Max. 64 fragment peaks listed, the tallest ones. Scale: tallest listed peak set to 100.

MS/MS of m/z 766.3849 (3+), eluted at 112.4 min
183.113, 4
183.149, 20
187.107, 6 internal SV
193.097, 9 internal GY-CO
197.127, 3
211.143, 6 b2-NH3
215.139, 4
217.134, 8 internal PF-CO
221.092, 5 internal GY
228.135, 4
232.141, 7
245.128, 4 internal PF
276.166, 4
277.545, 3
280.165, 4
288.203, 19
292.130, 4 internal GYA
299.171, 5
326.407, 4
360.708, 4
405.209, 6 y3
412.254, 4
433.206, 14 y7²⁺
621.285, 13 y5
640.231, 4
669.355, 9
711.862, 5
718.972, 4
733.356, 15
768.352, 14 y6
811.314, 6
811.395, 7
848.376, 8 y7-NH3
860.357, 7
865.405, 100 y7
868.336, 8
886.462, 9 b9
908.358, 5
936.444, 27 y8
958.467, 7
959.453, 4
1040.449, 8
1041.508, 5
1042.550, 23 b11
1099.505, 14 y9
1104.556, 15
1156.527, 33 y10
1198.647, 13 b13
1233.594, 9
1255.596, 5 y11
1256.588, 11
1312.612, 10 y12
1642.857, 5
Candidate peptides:
  KVIGANDTSVGVGYAPFSETER (probable)
Mods: none; Elemental formula: C100H157N27O35; Error: -0.3 ppm; Explained intensity: 60%; Bond coverage: 10 of 21; Protein: S-adenosylmethionine synthase, archaeal-type (CT0540, Q8KEZ2); Position in protein: 151-172; Species: Chlorobaculum tepidum

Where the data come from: Sample: Chlorobaculum tepidum TLS. The protease here was trypsin. Method used for fragmentation: HCD.